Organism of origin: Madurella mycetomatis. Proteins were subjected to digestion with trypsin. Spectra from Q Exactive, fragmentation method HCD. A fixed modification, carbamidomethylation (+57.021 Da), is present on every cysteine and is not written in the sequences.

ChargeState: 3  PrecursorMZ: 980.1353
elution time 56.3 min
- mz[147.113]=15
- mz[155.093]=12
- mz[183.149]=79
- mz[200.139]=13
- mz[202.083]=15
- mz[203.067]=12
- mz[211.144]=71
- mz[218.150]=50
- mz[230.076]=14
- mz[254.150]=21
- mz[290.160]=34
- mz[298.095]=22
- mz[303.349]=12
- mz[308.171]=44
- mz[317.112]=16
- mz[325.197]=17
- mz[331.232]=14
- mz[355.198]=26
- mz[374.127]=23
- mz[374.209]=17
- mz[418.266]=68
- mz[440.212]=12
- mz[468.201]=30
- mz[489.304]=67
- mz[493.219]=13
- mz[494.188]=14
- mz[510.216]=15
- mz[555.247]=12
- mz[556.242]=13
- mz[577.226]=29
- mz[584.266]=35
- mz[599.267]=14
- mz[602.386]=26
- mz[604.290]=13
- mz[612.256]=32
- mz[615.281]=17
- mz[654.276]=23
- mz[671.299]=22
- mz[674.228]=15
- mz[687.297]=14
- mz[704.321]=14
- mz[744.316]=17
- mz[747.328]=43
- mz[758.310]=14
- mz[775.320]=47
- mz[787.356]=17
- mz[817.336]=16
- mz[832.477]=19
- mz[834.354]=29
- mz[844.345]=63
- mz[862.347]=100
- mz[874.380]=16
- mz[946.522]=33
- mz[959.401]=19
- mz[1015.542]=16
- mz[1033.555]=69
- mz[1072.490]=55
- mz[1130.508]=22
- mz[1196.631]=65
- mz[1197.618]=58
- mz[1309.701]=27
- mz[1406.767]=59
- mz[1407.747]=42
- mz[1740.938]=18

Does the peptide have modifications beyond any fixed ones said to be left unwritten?
Nope.

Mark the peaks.
m/z 147.113: y1
m/z 218.150: y2
m/z 331.232: y3
m/z 418.266: y4
m/z 489.304: y5
m/z 602.386: y6
m/z 832.477: y8
m/z 946.522: y9
m/z 1033.555: y10
m/z 1309.701: y12
m/z 308.171: b3
m/z 468.201: b4
m/z 612.256: b6
m/z 775.320: b7
m/z 862.347: b8
m/z 959.401: b9
m/z 1072.490: b10
m/z 200.139: y2-H2O
m/z 1015.542: y10-H2O
m/z 290.160: b3-H2O
m/z 844.345: b8-H2O
m/z 758.310: b15-NH3(2+)
m/z 747.328: a7
m/z 834.354: a8
m/z 183.149: internal PL-CO
m/z 202.083: internal SN
m/z 203.067: internal DS
m/z 211.144: internal PL
m/z 230.076: internal ND
m/z 298.095: internal HC
m/z 317.112: internal SND
m/z 355.198: internal SPLG
m/z 374.209: internal PLY
m/z 494.188: internal YSNE
m/z 584.266: internal PLGSND
m/z 704.321: internal PLYSNE

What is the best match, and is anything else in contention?
  GIHCSGYSPLGSNDSPLYSNETIASIAK | 99%